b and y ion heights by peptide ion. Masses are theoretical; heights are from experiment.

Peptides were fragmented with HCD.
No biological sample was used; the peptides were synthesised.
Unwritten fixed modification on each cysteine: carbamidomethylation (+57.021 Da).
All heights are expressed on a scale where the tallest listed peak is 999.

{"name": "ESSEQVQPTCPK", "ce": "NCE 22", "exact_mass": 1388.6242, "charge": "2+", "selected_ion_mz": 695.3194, "ms2": [[602.2966, 999, "y5"], [730.3552, 460, "y6"], [829.4236, 247, "y7"], [788.3421, 225, "b7"], [660.2835, 191, "b6"], [244.1656, 168, "y2"], [957.4822, 135, "y8"], [561.2151, 90, "b5"], [404.1962, 67, "y3"], [587.2820, 67, "y10++"], [433.1565, 56, "b4"], [1146.4731, 56, "b10"], [217.0819, 45, "b2"], [479.2448, 34, "y8++"], [1086.5248, 34, "y9"], [1173.5569, 34, "y10"], [505.2439, 22, "y4"], [543.7661, 22, "y9++"], [304.1139, 11, "b3"], [630.7981, 11, "y11++"], [986.4425, 11, "b9"]]}

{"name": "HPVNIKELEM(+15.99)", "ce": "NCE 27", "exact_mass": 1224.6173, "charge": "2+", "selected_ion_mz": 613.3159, "ms2": [[544.7864, 999, "y9++"], [166.0532, 888, "y1"], [235.1190, 833, "b2"], [1088.5657, 611, "y9"], [991.5129, 500, "y8"], [892.4445, 389, "y7"], [530.7929, 222, "b9++"], [295.0958, 166, "y2"], [561.3143, 166, "b5"], [665.3174, 166, "y5"], [931.5359, 166, "b8"], [1060.5786, 166, "b9"], [408.1799, 111, "y3"], [778.4015, 111, "y6"], [818.4519, 111, "b7"], [334.1874, 55, "b3"], [537.2225, 55, "y4"]]}

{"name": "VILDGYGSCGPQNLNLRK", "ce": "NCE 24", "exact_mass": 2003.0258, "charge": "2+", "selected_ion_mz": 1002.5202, "ms2": [[782.3884, 999, "y14++"], [896.4440, 440, "y16++"], [1343.6848, 190, "y12"], [213.1598, 180, "b2"], [839.9019, 180, "y15++"], [1039.6007, 170, "y9"], [530.3409, 120, "y4"], [303.2139, 110, "y2"], [982.5792, 110, "y8"], [753.8777, 100, "y13++"], [1199.6313, 100, "y10"], [1286.6633, 90, "y11"], [1563.7697, 70, "y14"], [416.2980, 60, "y3"], [441.2708, 60, "b4"], [661.3555, 60, "b6"], [757.4679, 60, "y6"], [929.4674, 60, "b17++"], [643.4250, 50, "y5"], [672.3461, 50, "y12++"], [952.9860, 50, "y17++"], [805.4091, 40, "b8"], [1474.6995, 40, "b14"], [1506.7482, 40, "y13"], [1678.7966, 40, "y15"], [326.2438, 30, "b3"], [718.3770, 30, "b7"], [965.4397, 30, "b9"], [1791.8806, 30, "y16"], [498.2922, 20, "b5"], [1247.5725, 20, "b12"]]}

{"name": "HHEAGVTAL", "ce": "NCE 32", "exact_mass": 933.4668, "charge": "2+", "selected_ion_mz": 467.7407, "ms2": [[132.1019, 999, "y1"], [532.2263, 912, "b5"], [631.2947, 898, "b6"], [275.1251, 652, "b2"], [203.1390, 637, "y2"], [732.3423, 376, "b7"], [366.6748, 319, "b7++"], [803.3795, 217, "b8"], [475.2048, 203, "b4"], [402.1934, 159, "b8++"], [404.1677, 145, "b3"], [316.1510, 101, "b6++"], [266.6168, 87, "b5++"], [304.1867, 72, "y3"]]}

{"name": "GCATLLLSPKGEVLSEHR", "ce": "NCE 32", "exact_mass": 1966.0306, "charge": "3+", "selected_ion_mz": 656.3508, "ms2": [[875.4965, 999, "y16++"], [839.9780, 729, "y15++"], [732.9121, 679, "y13++"], [576.3120, 669, "y10++"], [619.8280, 669, "y11++"], [218.0594, 509, "b2"], [789.4541, 470, "y14++"], [1151.6167, 420, "y10"], [676.3701, 410, "y12++"], [926.4690, 400, "y8"], [312.1779, 300, "y2"], [1238.6488, 260, "y11"], [528.2525, 230, "y4"], [641.3365, 220, "y5"], [175.1190, 190, "y1"], [289.0965, 160, "b3"], [527.7856, 150, "y9++"], [740.4050, 130, "y6"], [1351.7328, 100, "y12"], [390.1442, 80, "b4"], [1054.5640, 80, "y9"], [869.4476, 70, "y7"], [616.3123, 50, "b6"], [441.2205, 40, "y3"], [503.2282, 40, "b5"], [1227.6401, 30, "b12"], [720.4000, 20, "b14++"], [1326.7086, 20, "b13"], [1464.8169, 20, "y13"], [321.1719, 10, "y5++"], [729.3964, 10, "b7"]]}

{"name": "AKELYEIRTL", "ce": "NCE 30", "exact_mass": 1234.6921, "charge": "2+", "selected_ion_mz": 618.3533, "ms2": [[1036.5674, 999, "y8"], [794.4407, 699, "y6"], [907.5247, 599, "y7"], [200.1394, 519, "b2"], [329.1819, 300, "b3"], [631.3774, 290, "y5"], [582.8348, 240, "y9++"], [502.3347, 190, "y4"], [442.2660, 160, "b4"], [389.2507, 120, "y3"], [605.3293, 70, "b5"], [734.3719, 40, "b6"], [847.4560, 40, "b7"], [233.1496, 20, "y2"], [552.8060, 20, "b9++"]]}

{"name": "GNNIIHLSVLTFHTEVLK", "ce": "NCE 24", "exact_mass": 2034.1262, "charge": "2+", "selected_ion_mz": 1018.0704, "ms2": [[762.4257, 999, "b7"], [888.4756, 651, "b16++"], [945.0176, 640, "b17++"], [1273.7151, 629, "y11"], [1523.8580, 629, "y13"], [399.1987, 393, "b4"], [1386.7991, 370, "y12"], [1087.6146, 326, "y9"], [838.9414, 303, "b15++"], [649.3416, 281, "b6"], [286.1146, 270, "b3"], [1636.9421, 258, "y14"], [818.9747, 225, "y14++"], [512.2827, 213, "b5"], [1186.6830, 202, "y10"], [948.5261, 157, "b9"], [974.5306, 146, "y8"], [1061.6102, 135, "b10"], [849.4577, 123, "b8"], [932.5382, 112, "y16++"], [589.3555, 101, "y5"], [1309.7263, 90, "b12"], [726.4145, 79, "y6"], [873.4828, 79, "y7"]]}

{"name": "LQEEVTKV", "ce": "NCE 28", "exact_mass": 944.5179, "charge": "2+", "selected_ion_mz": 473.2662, "ms2": [[704.3825, 999, "y6"], [242.1499, 480, "b2"], [832.4411, 230, "y7"], [246.1812, 190, "y2"], [347.2289, 190, "y3"], [575.3399, 160, "y5"], [118.0863, 110, "y1"], [446.2973, 90, "y4"], [416.7242, 80, "y7++"], [371.1925, 60, "b3"], [500.2351, 40, "b4"], [700.3512, 40, "b6"], [599.3035, 20, "b5"], [414.7267, 10, "b7++"]]}

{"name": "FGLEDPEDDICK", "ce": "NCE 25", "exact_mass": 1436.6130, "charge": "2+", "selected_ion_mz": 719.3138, "ms2": [[876.3768, 999, "y7"], [991.4037, 549, "y8"], [562.2507, 390, "b5"], [1120.4463, 330, "y9"], [318.1812, 210, "b3"], [447.2238, 190, "b4"], [205.0972, 170, "b2"], [307.1435, 130, "y2"], [617.2688, 110, "y10++"], [1290.5519, 80, "y11"], [420.2275, 70, "y3"], [535.2545, 70, "y4"], [438.6920, 60, "y7++"], [650.2814, 60, "y5"], [147.1128, 50, "y1"], [1233.5304, 50, "y10"], [645.7795, 40, "y11++"], [779.3240, 40, "y6"], [496.2055, 30, "y8++"], [1131.4840, 30, "b10"], [560.7268, 20, "y9++"], [788.3461, 20, "b7"], [903.3730, 20, "b8"], [1018.4000, 20, "b9"]]}

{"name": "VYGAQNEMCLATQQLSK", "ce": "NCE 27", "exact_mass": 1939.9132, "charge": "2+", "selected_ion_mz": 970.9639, "ms2": [[1179.5861, 999, "y10"], [704.3937, 833, "y6"], [775.4308, 833, "y7"], [1048.5455, 666, "y9"], [1422.6715, 666, "y12"], [234.1448, 500, "y2"], [320.1605, 500, "b3"], [475.2875, 500, "y4"], [921.4297, 500, "y16++"], [1308.6287, 500, "y11"], [391.1976, 333, "b4"], [888.5149, 333, "y8"], [147.1128, 166, "y1"], [263.1390, 166, "b2"], [347.2289, 166, "y3"], [603.3461, 166, "y5"]]}

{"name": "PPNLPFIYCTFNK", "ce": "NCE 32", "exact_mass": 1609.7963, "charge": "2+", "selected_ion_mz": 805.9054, "ms2": [[1189.5710, 999, "y9"], [422.2398, 559, "b4"], [779.4450, 440, "b7"], [261.1557, 390, "y2"], [309.1557, 390, "b3"], [832.3658, 300, "y6"], [942.5084, 210, "b8"], [666.3610, 200, "b6"], [669.3025, 200, "y5"], [147.1128, 170, "y1"], [408.2242, 170, "y3"], [509.2718, 140, "y4"], [945.4499, 130, "y7"], [757.3790, 120, "y12++"], [1302.6552, 110, "y10"], [1092.5183, 100, "y8"], [595.2892, 90, "y9++"], [1203.5867, 90, "b10"], [1102.5391, 80, "b9"], [195.1128, 60, "b2"], [1416.6980, 60, "y11"], [1513.7509, 60, "y12"], [651.8312, 40, "y10++"], [1350.6552, 40, "b11"], [1464.6980, 40, "b12"], [519.2925, 30, "b5"]]}

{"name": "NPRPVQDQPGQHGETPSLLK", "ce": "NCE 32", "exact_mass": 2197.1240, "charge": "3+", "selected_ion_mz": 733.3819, "ms2": [[807.4108, 999, "b7"], [935.4694, 759, "b8"], [147.1128, 589, "y1"], [632.3383, 579, "y12++"], [844.4775, 480, "y8"], [260.1969, 420, "y2"], [491.2718, 370, "y9++"], [821.3900, 370, "b15++"], [969.9745, 330, "b18++"], [913.4324, 320, "b17++"], [1217.6022, 290, "b11"], [981.5364, 240, "y9"], [677.8342, 220, "b12++"], [770.8662, 220, "b14++"], [706.3449, 210, "b13++"], [557.3657, 180, "y5"], [1263.6692, 170, "y12"], [1026.5165, 150, "b19++"], [1089.5436, 150, "b10"], [368.2041, 130, "b3"], [564.3253, 130, "b5"], [468.2383, 120, "b8++"], [404.2090, 110, "b7++"], [658.4134, 100, "y6"], [869.9164, 90, "b16++"], [545.2755, 70, "b10++"], [915.9709, 70, "y17++"]]}